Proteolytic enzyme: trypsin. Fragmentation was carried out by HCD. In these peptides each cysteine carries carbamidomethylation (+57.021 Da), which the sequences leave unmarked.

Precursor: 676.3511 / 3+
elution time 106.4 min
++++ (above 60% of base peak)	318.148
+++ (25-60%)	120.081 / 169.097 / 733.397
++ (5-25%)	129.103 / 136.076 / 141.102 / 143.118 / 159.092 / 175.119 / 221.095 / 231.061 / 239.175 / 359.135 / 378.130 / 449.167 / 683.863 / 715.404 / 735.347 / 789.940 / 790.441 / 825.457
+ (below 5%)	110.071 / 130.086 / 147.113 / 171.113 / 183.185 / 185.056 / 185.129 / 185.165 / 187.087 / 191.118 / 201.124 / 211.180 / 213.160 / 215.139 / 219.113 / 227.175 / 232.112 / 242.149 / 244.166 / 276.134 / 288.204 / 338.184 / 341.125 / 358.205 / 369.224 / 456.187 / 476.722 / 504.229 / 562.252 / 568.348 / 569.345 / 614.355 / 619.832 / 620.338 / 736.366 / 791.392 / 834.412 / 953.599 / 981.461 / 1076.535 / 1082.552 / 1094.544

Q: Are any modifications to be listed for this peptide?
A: No reportable modification.

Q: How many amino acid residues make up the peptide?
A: The peptide has 19 residues.

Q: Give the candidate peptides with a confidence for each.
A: DDFALVQRPGPGLSQEAAR
ID confidence: confident
Next best: -

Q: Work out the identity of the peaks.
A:
120.081: immonium F
175.119: y1
231.061: b2
378.130: b3
449.167: b4
562.252: b5
619.832: y12 2+
620.338: y12 2+ isotope
683.863: b13 2+
733.397: y14 2+
789.940: y15 2+
790.441: y15 2+ isotope
825.457: y16 2+
1082.552: y11

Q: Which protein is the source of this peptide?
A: Coiled-coil and C2 domain-containing protein 1A (CC2D1A, Q6P1N0), residues 556 to 574.